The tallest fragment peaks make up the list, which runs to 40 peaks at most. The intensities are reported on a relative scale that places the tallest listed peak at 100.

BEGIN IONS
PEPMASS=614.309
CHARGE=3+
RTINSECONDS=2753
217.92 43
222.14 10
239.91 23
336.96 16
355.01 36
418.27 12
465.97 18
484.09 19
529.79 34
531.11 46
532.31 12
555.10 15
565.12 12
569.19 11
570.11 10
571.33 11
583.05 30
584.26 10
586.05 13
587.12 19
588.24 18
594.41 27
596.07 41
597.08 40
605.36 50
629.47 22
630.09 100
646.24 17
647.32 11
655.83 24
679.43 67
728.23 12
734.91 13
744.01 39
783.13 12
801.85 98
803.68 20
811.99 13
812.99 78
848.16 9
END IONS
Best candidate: (pyro)-QKDEVAERQQDLAEAK
How sure: confident, 99%
Molecular formula: C76H125N23O30; Monoisotopic mass: 1839.8963 Da; Matched intensity: 62%; Bonds covered: 9 of 15; Taxon: Escherichia coli; Precursor neutral mass: 1839.905 Da
Annotated peaks: 630.09 is y11++, 801.85 is y14++, 679.43 is y12++, 531.11 is y5, 217.92 is y2, 744.01 is y13++, 355.01 is b3, 529.79 is y9++, 583.05 is b5, 594.41 is y10++, 655.83 is b11++, 239.91 is b2, 484.09 is b4, 465.97 is b4-H2O, 646.24 is y6, 336.96 is b3-H2O, 555.10 is a5, 532.31 is y5 isotope, 565.12 is b5-H2O, 783.13 is b7

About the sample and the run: The biological source of the sample is Escherichia coli. Peptides were generated by digestion with trypsin. The measurements used LTQ Orbitrap Elite as the mass spectrometer and CID for fragmentation. Fragment m/z values are accurate only to about 0.5.